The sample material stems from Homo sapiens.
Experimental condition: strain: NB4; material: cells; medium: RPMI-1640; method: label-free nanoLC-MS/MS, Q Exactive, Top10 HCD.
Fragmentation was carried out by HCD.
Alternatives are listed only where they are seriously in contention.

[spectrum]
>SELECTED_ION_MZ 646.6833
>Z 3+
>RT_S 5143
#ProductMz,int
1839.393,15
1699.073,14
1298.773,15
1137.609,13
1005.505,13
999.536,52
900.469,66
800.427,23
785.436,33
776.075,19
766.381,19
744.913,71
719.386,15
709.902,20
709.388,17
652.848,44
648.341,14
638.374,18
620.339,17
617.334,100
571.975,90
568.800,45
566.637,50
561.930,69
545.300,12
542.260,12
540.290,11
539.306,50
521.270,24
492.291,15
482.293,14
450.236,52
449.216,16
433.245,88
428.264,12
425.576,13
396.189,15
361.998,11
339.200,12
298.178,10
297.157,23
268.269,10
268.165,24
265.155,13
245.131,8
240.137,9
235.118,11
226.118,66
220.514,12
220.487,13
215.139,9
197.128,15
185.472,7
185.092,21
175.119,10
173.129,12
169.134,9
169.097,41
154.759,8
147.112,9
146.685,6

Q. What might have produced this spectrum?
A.
1. [-17.0265]-QLPQALAPHVDFVGGLHR, very strong, 99%

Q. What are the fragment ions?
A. 175.119 (y1) | 539.306 (y5) | 638.374 (y6) | 785.436 (y7) | 900.469 (y8) | 999.536 (y9) | 568.800 (y10²⁺) | 617.334 (y11²⁺) | 652.848 (y12²⁺) | 709.388 (y13²⁺) | 744.913 (y14²⁺) | 571.975 (y16³⁺) | 450.236 (b4) | 521.270 (b5) | 800.427 (y15-NH3²⁺) | 197.128 (a2) | 169.097 (AP internal) | 226.118 (PQ internal) | 235.118 (PH internal) | 297.157 (PQA internal) | 449.216 (PHVD internal)